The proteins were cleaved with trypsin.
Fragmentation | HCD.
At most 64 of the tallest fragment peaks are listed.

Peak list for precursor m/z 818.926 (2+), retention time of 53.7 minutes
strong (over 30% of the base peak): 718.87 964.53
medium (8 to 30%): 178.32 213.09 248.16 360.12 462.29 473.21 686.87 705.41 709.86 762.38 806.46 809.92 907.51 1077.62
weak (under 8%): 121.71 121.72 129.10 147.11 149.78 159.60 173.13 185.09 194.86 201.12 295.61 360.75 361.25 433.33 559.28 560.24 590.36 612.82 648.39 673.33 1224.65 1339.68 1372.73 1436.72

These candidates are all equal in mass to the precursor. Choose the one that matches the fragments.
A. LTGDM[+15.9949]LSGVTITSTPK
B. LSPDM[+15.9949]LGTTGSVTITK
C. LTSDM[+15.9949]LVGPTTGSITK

Option B: LSPDM[+15.9949]LGTTGSVTITK.

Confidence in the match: confident, 99%
Matched peaks:
| m/z | ion |
|---|---|
| 718.87 | y(14)^2 |
| 964.53 | y(10) |
| 1077.62 | y(11) |
| 360.12 | internal PDM[+15.9949] |
| 709.86 | y(14)-H2O^2 |
| 686.87 | y(14)-CH4SO^2 |
| 762.38 | y(15)^2 |
| 705.41 | y(7) |
| 806.46 | y(8) |
| 907.51 | y(9) |
| 248.16 | y(2) |
| 473.21 | internal PDM[+15.9949]L |
| 809.92 | prec-H2O^2 |
| 213.09 | internal PD |
| 462.29 | y(4) |
| 1339.68 | y(13) |
| 1436.72 | y(14) |
| 1224.65 | y(12) |
| 673.33 | b(6) |
| 648.39 | y(6) |
| 560.24 | b(5) |
| 361.25 | y(3) |
| 1372.73 | y(14)-CH4SO |
| 612.82 | y(12)^2 |
| 201.12 | b(2) |
| 173.13 | a(2) |
| 147.11 | y(1) |
| 185.09 | internal SP |
| 129.10 | y(1)-H2O |